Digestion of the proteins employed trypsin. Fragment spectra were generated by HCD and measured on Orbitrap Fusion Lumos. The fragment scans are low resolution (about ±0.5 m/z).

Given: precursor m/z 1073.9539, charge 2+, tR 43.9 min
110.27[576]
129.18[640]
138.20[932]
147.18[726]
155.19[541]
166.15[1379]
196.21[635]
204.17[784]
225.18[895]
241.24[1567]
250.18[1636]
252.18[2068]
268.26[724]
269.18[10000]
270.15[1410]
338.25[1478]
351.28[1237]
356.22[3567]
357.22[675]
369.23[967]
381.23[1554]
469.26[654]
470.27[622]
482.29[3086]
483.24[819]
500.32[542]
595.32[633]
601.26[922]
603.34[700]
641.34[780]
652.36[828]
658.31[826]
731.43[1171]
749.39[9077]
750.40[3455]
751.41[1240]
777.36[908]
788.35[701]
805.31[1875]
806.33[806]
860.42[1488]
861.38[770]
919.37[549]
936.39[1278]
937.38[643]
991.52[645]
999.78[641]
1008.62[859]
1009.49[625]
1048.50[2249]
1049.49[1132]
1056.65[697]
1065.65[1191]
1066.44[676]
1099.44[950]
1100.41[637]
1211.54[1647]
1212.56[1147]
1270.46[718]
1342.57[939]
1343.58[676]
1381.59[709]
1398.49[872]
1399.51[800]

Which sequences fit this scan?
1. MHSMNGFMYGNQPGLTMCK 0.99

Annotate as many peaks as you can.
m/z 110.27: imm H
m/z 129.18: y1-H2O+
m/z 147.18: y1+
m/z 241.24: a2+
m/z 250.18: y2+
m/z 269.18: b2+
m/z 338.25: b3-H2O+
m/z 356.22: b3+
m/z 357.22: b3+ isotope
m/z 381.23: y3+
m/z 469.26: b4-H2O+
m/z 482.29: y4+
m/z 483.24: y4+ isotope
m/z 595.32: y5+
m/z 601.26: b5+
m/z 641.34: b6-NH3+
m/z 652.36: y6+
m/z 658.31: b6+
m/z 731.43: y7-H2O+
m/z 749.39: y7+
m/z 750.40: y7+ isotope
m/z 777.36: a7+
m/z 788.35: b7-NH3+
m/z 805.31: b7+
m/z 806.33: b7+ isotope
m/z 860.42: y8-NH3+
m/z 861.38: y8-NH3+ isotope
m/z 919.37: b8-NH3+
m/z 936.39: b8+
m/z 937.38: b8+ isotope
m/z 991.52: y9+
m/z 1008.62: y18++
m/z 1048.50: y10+
m/z 1049.49: y10+ isotope
m/z 1099.44: b9+
m/z 1100.41: b9+ isotope
m/z 1211.54: y11+
m/z 1212.56: y11+ isotope
m/z 1270.46: b11+
m/z 1342.57: y12+
m/z 1343.58: y12+ isotope
m/z 1381.59: b12-NH3+
m/z 1398.49: b12+
m/z 1399.51: b12+ isotope

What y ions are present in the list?
y1, y2, y3, y4, y5, y6, y7, y9, y10, y11, y12 and y18.